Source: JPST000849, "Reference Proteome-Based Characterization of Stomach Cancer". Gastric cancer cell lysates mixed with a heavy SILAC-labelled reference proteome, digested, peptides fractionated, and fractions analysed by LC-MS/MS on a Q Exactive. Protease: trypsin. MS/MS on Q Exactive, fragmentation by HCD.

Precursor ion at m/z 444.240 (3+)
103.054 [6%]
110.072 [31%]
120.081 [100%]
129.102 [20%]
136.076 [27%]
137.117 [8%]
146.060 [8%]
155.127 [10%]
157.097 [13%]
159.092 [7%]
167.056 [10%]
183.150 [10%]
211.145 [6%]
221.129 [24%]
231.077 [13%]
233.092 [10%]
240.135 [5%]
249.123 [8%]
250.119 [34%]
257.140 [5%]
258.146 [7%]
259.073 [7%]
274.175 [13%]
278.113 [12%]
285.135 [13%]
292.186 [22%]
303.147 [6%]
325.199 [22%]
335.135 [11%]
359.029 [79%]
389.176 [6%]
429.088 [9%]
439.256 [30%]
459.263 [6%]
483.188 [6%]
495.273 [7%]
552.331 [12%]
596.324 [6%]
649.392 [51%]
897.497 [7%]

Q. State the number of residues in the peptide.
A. A total of 11 residues.

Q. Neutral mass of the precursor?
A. 1329.698 Da, i.e. (m/z − 1.00728) × 3.

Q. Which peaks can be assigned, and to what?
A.
y1 +K[+8.0142]: 155.127
y2 +H: 292.186
y3 +F: 439.256
y5 +PI: 649.392
y5^2+: 325.199
b2 +NY: 278.113
b3 +G: 335.135
y1-H2O: 137.117
y2-H2O: 274.175
a2: 250.119
internal GV-CO: 129.102
internal GV: 157.097
internal PI-CO: 183.150
internal PI: 211.145
internal TF-CO: 221.129
internal GVT-H2O: 240.135
internal TF: 249.123
internal FH-CO: 257.140
internal GVT: 258.146
internal FH: 285.135
internal TFPI: 459.263
internal PIFH: 495.273
imm. H: 110.072
imm. F: 120.081
imm. Y: 136.076

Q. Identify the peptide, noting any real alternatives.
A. NYGVTFPIFHK[+8.0142]
Confidence: firm, 99%

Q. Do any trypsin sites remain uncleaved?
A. No missed cleavages.

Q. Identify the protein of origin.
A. Probable glutathione peroxidase 8 (GPX8, Q8TED1), residues 129 to 139.

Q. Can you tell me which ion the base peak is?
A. Identity of m/z 120.081: imm. F - the immonium ion of phenylalanine.

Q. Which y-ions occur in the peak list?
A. y1, y2, y3 and y5.